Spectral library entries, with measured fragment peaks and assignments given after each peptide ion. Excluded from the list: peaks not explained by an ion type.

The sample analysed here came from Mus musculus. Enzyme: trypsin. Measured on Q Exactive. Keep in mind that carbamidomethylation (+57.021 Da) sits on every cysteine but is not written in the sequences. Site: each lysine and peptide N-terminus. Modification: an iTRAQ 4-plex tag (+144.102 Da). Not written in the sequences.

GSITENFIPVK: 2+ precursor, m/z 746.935
120.08 16 immonium F
145.11 37 tag ion
174.14 7 a1+
202.13 10 b1+
261.17 10 a2+
289.16 33 b2+
291.21 93 y1+
374.25 28 y5++
384.24 8 b3-H2O+
390.28 20 y2+
402.25 35 b3+
485.29 18 b4-H2O+
487.34 100 y3+
503.30 8 b4+
600.42 8 y4+
614.33 8 b5-H2O+
632.34 21 b5+
646.37 20 y10++
865.45 12 a7+
893.45 31 b7+
Posterior probability: 0.99